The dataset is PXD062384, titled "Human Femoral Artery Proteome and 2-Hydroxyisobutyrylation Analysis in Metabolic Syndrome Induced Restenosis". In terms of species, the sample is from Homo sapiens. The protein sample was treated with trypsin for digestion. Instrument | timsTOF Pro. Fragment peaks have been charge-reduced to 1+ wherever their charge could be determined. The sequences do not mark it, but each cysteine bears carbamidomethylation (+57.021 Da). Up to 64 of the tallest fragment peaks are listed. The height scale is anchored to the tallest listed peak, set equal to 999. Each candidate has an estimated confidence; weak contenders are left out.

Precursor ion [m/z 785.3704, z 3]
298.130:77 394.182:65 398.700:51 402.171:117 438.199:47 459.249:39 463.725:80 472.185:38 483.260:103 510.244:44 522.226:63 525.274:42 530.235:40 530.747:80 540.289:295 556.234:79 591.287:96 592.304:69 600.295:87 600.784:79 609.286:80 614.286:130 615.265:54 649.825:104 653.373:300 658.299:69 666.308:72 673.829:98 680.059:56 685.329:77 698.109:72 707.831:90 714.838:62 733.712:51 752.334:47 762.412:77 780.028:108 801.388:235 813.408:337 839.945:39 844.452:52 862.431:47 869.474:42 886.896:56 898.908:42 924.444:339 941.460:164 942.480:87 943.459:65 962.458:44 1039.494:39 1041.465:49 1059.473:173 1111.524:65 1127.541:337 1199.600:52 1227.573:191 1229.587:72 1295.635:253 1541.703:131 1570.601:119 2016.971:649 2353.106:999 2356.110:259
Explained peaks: 483.26 (y4) | 540.29 (y5) | 653.37 (y6) | 813.41 (y7) | 941.46 (y8) | 1127.54 (y9) | 1295.64 (y11) | 1039.49 (y19++) | 592.30 (b5) | 1059.47 (b10) | 530.24 (b10++) | 1227.57 (b12) | 614.29 (b12++) | 1541.70 (b14) | 924.44 (y8-NH3) | 591.29 (y10-NH3++) | 463.73 (b9-H2O++) | 1041.47 (b10-H2O) | 898.91 (b16-H2O++) | 394.18 (GAQH internal)
Proposed peptide: YLSDLHASGDPAWQCIGAQHK - strong, 90%
PTMs: only the fixed ones
Formula: C103H152N30O32S
Bonds covered: 9 of 20
Organism: Homo sapiens
Residues whose order the peaks leave open: Y1-L2, S3-L5, H6-D10, P11-A12, A18-K21